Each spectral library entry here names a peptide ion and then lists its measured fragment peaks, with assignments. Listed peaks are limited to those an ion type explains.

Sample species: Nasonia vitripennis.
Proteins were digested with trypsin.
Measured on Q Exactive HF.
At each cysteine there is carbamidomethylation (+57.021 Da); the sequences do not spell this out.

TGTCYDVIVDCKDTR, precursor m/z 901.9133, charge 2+
133.043 90 (imm. C(cam))
136.075 94 (imm. Y)
159.076 73 (b(2))
175.119 148 (y(1))
259.139 77 (y(2)-NH3)
262.085 70 (internal TC)
276.166 835 (y(2))
391.189 93 (y(3))
402.142 112 (b(4)-H2O)
420.152 146 (b(4))
439.125 163 (internal CYD)
519.289 67 (y(4))
565.202 41 (b(5)-H2O)
679.317 417 (y(5))
698.241 248 (b(6))
772.341 192 (y(12)(2+))
779.300 132 (b(7)-H2O)
794.341 480 (y(6))
797.300 142 (b(7))
813.864 67 (y(13)-H2O(2+))
822.871 103 (y(13)(2+))
893.410 999 (y(7))
910.392 107 (b(8))
1006.497 894 (y(8))
1105.565 415 (y(9))
1220.593 555 (y(10))
1383.649 363 (y(11))
1527.663 172 (b(13))
1543.682 88 (y(12))
Reliability: 90%

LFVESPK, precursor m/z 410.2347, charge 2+
70.066 90 (imm. P)
72.081 101 (imm. V)
84.081 73 (imm. K-NH3)
86.097 999 (imm. L/I)
102.055 10 (imm. E)
120.081 493 (imm. F)
129.102 142 (y(1)-H2O)
130.086 43 (y(1)-NH3)
147.113 141 (y(1))
201.123 29 (internal VE-CO)
219.149 28 (internal FV-CO)
226.155 33 (y(2)-H2O)
229.118 14 (internal VE)
233.165 460 (a(2))
244.165 221 (y(2))
247.144 27 (internal FV)
261.160 116 (b(2))
331.197 149 (y(3))
442.230 51 (y(4)-H2O)
460.239 75 (y(4))
541.297 14 (y(5)-H2O)
559.308 342 (y(5))
706.374 64 (y(6))
Reliability: 99%

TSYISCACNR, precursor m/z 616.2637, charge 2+
86.097 335 (imm. L/I)
112.087 35 (imm. R-NH3)
136.075 972 (imm. Y)
161.091 112 (a(2))
175.118 200 (y(1))
189.087 118 (b(2))
249.159 213 (internal YI-CO)
277.155 36 (internal YI)
334.138 378 (b(3)-H2O)
352.150 117 (b(3))
449.191 39 (y(3))
520.226 173 (y(4))
680.251 187 (y(5))
767.290 999 (y(6))
880.372 418 (y(7))
1043.432 142 (y(8))
Reliability: 99%

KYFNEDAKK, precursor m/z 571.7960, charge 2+
84.081 482 (imm. K-NH3)
88.040 30 (imm. D)
129.102 999 (y(1)-H2O)
130.086 117 (y(1)-NH3)
136.075 34 (imm. Y)
147.112 322 (y(1))
275.208 43 (y(2))
292.164 33 (b(2))
346.247 54 (y(3))
562.781 45 (prec-H2O(2+))
563.280 102 (prec-NH3(2+))
704.349 45 (y(6))
851.430 158 (y(7))
868.374 35 (b(7))
996.472 43 (b(8))
1014.492 166 (y(8))
Reliability: 99%